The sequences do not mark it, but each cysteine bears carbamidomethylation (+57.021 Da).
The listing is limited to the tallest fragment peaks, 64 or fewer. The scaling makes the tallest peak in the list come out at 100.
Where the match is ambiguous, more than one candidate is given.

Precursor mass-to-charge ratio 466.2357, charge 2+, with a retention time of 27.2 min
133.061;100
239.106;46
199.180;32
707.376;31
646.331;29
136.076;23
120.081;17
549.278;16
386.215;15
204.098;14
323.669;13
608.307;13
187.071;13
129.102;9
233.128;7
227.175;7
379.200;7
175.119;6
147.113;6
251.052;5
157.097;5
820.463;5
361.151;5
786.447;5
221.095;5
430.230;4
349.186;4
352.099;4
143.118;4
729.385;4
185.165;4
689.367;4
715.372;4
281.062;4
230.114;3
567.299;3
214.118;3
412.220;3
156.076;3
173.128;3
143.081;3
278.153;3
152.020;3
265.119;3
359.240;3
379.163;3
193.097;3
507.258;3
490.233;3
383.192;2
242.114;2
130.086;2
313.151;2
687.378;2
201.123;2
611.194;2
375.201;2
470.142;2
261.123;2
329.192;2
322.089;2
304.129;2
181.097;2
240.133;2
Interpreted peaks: 175.119: y1+, 329.192: y3+, 386.215: y4+, 549.278: y5+, 646.331: y6+, 323.669: y6++, 383.192: b4+, 136.076: imm Y
Shortlist:
#1 GDLPYGPGR: confident
Chemical formula: C41H62N12O13; Calculated mass: 930.4559 Da; Share of listed intensity explained: 20%; Cleavages seen: 5 of 8; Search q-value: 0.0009; Source protein: Growth arrest-specific protein 1 (GAS1, P54826); Position in protein: 307-315; Taxon: Homo sapiens; Residues whose order the peaks leave open: G1-L3, P7-G8

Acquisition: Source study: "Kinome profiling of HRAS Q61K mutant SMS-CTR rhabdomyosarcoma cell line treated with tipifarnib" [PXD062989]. Organism(s): Homo sapiens. The digesting enzyme was trypsin. The spectra come from Q Exactive HF, and fragmentation was by HCD.